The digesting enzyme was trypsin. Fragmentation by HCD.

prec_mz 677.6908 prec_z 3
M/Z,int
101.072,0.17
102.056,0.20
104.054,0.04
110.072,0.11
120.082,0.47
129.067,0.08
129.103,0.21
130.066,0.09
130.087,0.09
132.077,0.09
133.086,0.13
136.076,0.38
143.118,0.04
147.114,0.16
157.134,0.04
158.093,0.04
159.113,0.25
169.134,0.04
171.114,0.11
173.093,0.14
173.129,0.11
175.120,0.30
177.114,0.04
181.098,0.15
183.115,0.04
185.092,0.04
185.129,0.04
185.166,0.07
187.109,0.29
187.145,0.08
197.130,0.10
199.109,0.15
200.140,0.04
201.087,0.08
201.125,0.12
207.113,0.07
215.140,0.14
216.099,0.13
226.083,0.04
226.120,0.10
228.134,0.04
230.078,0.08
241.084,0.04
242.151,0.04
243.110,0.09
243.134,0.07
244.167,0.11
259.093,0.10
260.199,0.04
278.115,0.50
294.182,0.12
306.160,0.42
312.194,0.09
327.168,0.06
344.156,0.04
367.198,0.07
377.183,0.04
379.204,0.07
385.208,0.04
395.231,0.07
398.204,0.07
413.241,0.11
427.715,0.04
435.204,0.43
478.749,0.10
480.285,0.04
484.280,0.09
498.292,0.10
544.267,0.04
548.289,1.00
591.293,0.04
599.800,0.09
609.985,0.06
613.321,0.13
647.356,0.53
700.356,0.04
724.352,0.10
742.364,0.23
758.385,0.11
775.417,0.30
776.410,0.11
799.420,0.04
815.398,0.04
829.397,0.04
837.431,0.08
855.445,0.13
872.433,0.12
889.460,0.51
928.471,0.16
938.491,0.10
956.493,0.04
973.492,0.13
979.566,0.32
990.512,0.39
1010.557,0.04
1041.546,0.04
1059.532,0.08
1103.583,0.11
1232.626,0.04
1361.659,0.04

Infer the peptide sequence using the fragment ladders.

The precursor at m/z 677.6908 with charge 3+ has a neutral mass of 2030.051 Da.

y series read C-terminus first; origin at water plus a proton (19.018):
y1 175.120: +156.102 = R
y2 306.160: +131.040 = M
y3 435.204: +129.044 = E
y4 548.289: +113.085 = L/I
y5 647.356: +99.067 = V
y6 775.417: +128.061 = Q
y7 889.460: +114.043 = N
y8 990.512: +101.052 = T
y9 1103.583: +113.071 = L/I
y10 1232.626: +129.043 = E
y11 1361.659: +129.033 = E
Subtracting the last y ion from MH+: 669.40 = a gap of unknown composition

b series, read from the N-terminus, starting from a proton (1.007):
b2 187.109: +186.102 = a gap that fits S + V (order open)
b4 385.208: +198.099 = a gap that fits P + T (order open)
b5 498.292: +113.084 = L/I
b? 799.420: +301.128 = a gap of unknown composition
b? 928.471: +129.051 = E
b? 1041.546: +113.075 = L/I

Joining the ladders at b 498.292 and y 1361.659: 172.11 = a gap of unknown composition

Putting the steps together: <gap 186.102><gap 198.099>L<gap 172.11>EELTNQVLEMR. This is not a full sequence. Leu and Ile weigh the same, so both are written L.

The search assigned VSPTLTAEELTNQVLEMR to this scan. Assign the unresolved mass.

- VS: calculated 186.100, observed 186.102
- PT: calculated 198.100, observed 198.099
- TA: calculated 172.085, observed 172.11
Peptide mass: 2030.035 Da (calculated).

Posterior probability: 0.99
Assignments: imm. Q = 101.072, imm. E = 102.056, imm. M = 104.054, y1-NH3 = 158.093, a2 = 159.113, int. PT-CO = 171.114, int. TA = 173.093, y1 = 175.120, int. PT-H2O = 181.098, int. SP = 185.092, b2 = 187.109, int. TL-CO = 187.145, int. TL-H2O = 197.130, int. PT = 199.109, int. QV-CO = 200.140, int. AE = 201.087, int. TL = 215.140, int. TN = 216.099, int. QV = 228.134, int. EE-H2O = 241.084, int. NQ = 243.110, int. EL = 243.134, int. EE = 259.093, int. PTL-H2O = 294.182, y2 = 306.160, int. PTL = 312.194, int. TNQ = 344.156, b4-H2O = 367.198, y6-H2O++ = 379.204, b4 = 385.208, int. PTLT = 413.241, y3 = 435.204, b5-H2O = 480.285, int. PTLTA = 484.280, b5 = 498.292, y4 = 548.289, int. PTLTAE = 613.321, y5 = 647.356, y6-NH3 = 758.385, y6 = 775.417, b8 = 799.420, y14-NH3++ = 815.398, y7-NH3 = 872.433, y7 = 889.460, b9 = 928.471, y8-NH3 = 973.492, y8 = 990.512, b10 = 1041.546, y9 = 1103.583, y10 = 1232.626, y11 = 1361.659